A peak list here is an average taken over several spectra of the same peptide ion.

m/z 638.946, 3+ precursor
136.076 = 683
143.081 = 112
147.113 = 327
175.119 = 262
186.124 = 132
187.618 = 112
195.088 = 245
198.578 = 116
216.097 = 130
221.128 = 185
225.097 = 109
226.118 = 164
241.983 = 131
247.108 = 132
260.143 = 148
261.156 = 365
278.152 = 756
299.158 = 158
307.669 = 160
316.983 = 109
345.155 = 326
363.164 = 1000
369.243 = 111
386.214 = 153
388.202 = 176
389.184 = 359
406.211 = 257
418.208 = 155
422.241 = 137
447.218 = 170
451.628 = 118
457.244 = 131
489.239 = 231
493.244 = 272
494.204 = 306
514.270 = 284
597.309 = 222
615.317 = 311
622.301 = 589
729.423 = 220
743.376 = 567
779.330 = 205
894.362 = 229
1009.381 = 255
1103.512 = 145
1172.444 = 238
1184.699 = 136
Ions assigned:
136.076	immonium Y
147.113	y1
299.158	b7-H2O++
386.214	b4
447.218	y4
457.244	b5
514.270	b6
597.309	b7-H2O
615.317	b7
743.376	b8
779.330	y7
894.362	y8
1009.381	y9
1172.444	y10
Interpretation: TRGAAGTQYDDSNMGQN(deam)K, 70%; or TRGAAGTQYDDSN(deam)MGQNK, 25%
The site of the modification is ambiguous.
Protein's organism: Escherichia coli

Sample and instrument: Sample species: Escherichia coli. Peptides were fragmented with HCD.